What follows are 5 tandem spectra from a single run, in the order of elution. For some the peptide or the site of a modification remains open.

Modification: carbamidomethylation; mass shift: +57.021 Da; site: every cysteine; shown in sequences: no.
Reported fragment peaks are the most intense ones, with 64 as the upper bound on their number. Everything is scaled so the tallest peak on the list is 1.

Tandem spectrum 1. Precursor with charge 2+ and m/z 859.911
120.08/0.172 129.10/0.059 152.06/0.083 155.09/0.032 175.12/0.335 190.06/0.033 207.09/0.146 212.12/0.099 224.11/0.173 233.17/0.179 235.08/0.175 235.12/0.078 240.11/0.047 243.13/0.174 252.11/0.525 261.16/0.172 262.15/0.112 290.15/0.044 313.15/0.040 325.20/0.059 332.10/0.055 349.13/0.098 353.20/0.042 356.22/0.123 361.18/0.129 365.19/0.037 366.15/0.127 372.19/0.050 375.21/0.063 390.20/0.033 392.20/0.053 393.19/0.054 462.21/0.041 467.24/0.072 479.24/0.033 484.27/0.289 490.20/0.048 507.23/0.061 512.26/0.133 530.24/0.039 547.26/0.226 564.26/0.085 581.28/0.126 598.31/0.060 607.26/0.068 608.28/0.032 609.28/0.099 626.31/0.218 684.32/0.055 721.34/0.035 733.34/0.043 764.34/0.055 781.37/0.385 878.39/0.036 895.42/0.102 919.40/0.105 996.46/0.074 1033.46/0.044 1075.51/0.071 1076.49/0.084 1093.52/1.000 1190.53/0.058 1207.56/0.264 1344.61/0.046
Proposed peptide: IEARNSVSNSGGGGGGGSR
Reliability: about even
Assignments:
  175.12 y1
  547.26 y7
  243.13 b2
  366.15 y10-NH3^2+
  262.15 y2
  764.34 b18-NH3^2+
  530.24 y7-NH3

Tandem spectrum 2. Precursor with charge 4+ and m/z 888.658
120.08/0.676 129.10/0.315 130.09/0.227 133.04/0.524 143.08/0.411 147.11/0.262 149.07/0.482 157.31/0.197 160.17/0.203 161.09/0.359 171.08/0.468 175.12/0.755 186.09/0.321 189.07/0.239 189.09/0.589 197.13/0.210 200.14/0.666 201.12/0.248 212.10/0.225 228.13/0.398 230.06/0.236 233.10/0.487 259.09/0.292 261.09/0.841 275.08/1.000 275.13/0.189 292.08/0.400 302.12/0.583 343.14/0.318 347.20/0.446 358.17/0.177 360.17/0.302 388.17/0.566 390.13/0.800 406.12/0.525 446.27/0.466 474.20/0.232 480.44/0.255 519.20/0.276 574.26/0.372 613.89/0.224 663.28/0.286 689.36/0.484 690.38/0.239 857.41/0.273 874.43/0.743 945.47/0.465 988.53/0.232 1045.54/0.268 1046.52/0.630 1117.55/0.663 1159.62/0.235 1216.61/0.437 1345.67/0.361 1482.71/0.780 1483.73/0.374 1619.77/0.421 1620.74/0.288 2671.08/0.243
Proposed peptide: STMCNIMEEMGLVVEAHHHEVATAGQNEVATR
Reliability: highly likely
Protein match: Glutamine synthetase (glnA, B4EZI4) | Residues: 194-225
Assignments:
  390.13 internal-MEE
  1482.71 y14
  175.12 y1
  874.43 y8
  1117.55 y11
  1046.52 y10
  189.09 b2
  302.12 b3-H2O
  388.17 internal-CNI
  406.12 internal-MCN
  133.04 imm C(cam)
  689.36 y6
  171.08 b2-H2O
  446.27 y4
  945.47 y9
  347.20 y3
  1216.61 y12
  1619.77 y15
  1345.67 y13
  161.09 a2
  519.20 internal-MCNI
  857.41 y8-NH3
  358.17 internal-TAGQ

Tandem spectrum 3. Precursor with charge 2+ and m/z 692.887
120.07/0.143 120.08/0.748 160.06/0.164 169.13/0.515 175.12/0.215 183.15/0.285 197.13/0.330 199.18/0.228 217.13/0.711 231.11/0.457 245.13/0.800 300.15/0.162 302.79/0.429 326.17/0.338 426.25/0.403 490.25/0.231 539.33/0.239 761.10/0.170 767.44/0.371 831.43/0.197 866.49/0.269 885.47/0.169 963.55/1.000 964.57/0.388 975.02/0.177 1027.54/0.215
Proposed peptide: FPLPVEVIPM[Oxidation]AR
Reliability: highly likely
Protein match: Ribose-5-phosphate isomerase A (rpiA, B4F0Q0) | Residues: 129-140
Assignments:
  245.13 b2
  120.08 imm F
  217.13 a2
  426.25 y4-CH4SO
  767.44 y7-CH4SO
  326.17 internal-PVE
  490.25 y4
  175.12 y1
  1027.54 y9
  831.43 y7

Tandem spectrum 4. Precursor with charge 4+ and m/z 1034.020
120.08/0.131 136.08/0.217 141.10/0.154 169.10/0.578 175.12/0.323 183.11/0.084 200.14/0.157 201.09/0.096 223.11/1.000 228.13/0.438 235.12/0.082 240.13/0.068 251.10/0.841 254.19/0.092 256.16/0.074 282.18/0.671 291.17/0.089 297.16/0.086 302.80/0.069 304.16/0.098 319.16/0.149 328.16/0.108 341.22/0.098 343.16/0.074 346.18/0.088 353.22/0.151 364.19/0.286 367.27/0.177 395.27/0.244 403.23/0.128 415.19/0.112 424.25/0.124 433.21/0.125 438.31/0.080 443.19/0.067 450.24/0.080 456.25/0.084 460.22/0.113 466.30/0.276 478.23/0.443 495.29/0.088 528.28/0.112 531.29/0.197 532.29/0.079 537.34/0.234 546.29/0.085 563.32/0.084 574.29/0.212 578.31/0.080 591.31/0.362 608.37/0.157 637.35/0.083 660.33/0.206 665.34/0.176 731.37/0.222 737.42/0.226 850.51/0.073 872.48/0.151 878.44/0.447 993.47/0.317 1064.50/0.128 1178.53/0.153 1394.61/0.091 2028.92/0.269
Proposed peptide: SYLNIPAIIAAAEISGAQAIHPGYGFLSENADFAEQVER
Reliability: highly likely
Protein match: Biotin carboxylase (accC, B4EX26) | Residues: 59-97
Assignments:
  223.11 a2
  251.10 b2
  282.18 internal-IPA
  169.10 internal-PA
  878.44 y7
  478.23 b4
  228.13 internal-LN
  591.31 b5
  175.12 y1
  993.47 y8
  364.19 b3
  466.30 internal-PAIIA
  2028.92 y18
  395.27 internal-IPAI
  537.34 internal-PAIIAA
  731.37 y6
  136.08 imm Y
  574.29 b5-NH3
  660.33 y5
  531.29 y4
  200.14 internal-LN-CO
  141.10 internal-PA-CO
  1178.53 y10
  872.48 b8
  120.08 imm F
  1064.50 y9
  403.23 y3
  460.22 b4-H2O
  328.16 internal-GAQA
  341.22 internal-LNI
  304.16 y2
  201.09 internal-AE
  1394.61 y12
  346.18 b3-H2O
  563.32 a5
  235.12 internal-HP
  256.16 internal-IAA
  343.16 internal-AAAE

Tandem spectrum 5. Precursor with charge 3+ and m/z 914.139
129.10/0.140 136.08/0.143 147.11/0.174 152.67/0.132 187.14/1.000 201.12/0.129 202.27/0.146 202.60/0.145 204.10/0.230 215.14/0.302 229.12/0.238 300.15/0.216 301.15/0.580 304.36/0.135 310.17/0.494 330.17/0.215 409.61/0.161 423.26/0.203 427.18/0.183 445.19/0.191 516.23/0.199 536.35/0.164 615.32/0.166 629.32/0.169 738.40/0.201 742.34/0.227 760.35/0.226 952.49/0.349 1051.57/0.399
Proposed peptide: TLDDIMAIADILTGM[Oxidation]VVDVSDLLYK
Reliability: highly likely
Protein match: Adenylosuccinate synthetase (purA, B4F271) | Residues: 187-211
Assignments:
  187.14 a2
  310.17 y2
  1051.57 y9
  952.49 y8
  215.14 b2
  229.12 internal-LD
  742.34 b7-H2O
  760.35 b7
  300.15 internal-IAD
  330.17 b3
  423.26 y3
  738.40 y6
  445.19 b4
  427.18 b4-H2O
  147.11 y1
  536.35 y4
  136.08 imm Y
  129.10 y1-H2O
  201.12 internal-LD-CO

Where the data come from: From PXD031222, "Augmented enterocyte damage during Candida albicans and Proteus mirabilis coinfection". The study covers Candida albicans and Proteus mirabilis HI4320. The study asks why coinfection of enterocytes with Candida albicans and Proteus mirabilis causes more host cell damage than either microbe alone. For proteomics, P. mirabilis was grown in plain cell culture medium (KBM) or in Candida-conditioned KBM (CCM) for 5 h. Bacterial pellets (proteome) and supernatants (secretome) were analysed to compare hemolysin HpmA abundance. Sample details: strain: HI4320; medium: KBM cell culture medium; treatment: none (unconditioned medium); time: 5 h. Enzyme: trypsin. Acquired on Q Exactive HF.